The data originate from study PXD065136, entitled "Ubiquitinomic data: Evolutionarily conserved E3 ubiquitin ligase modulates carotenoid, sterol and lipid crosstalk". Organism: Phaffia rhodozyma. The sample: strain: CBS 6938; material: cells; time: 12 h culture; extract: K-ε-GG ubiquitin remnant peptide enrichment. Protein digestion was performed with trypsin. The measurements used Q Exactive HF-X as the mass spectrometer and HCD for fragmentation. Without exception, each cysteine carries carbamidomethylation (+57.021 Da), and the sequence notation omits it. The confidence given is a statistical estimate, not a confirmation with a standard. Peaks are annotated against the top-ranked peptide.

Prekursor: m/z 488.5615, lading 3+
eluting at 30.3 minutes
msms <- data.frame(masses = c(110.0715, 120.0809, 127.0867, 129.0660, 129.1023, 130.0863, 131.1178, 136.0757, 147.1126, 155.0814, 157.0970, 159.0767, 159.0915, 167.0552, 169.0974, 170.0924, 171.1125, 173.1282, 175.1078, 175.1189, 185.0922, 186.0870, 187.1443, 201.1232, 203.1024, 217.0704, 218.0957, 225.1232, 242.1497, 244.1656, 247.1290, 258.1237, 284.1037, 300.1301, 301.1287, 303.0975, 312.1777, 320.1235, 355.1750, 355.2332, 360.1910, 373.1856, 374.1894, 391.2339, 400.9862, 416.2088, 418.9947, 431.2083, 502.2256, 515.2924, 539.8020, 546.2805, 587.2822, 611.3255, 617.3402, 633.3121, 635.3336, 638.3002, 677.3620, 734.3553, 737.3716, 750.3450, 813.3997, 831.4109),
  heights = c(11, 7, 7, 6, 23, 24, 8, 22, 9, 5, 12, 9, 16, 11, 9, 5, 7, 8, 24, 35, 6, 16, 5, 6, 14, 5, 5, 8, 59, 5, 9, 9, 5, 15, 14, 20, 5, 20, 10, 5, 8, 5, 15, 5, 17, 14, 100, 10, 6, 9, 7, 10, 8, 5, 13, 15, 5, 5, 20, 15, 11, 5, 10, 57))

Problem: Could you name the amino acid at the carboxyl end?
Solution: Arginine (R)

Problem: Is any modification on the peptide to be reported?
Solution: The answer is no.

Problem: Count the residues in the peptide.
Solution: Number of residues: 13.

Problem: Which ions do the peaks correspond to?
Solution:
175.12: y1 +R
312.18: y2 +H
546.28: y4 +SF
633.31: y5 +S
734.36: y6 +T
831.41: y7 +P
416.21: y7²⁺
203.10: b2 +TT
502.23: b5 +GQN
813.40: y7-H2O
185.09: b2-H2O
175.11: a2
300.13: int. GQN
110.07: imm. H
120.08: imm. F

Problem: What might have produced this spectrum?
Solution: TTGQNMPTSSFHR
Confidence in the match: secure

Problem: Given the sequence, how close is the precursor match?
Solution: Expected m/z 488.5614; deviation +0.2 ppm.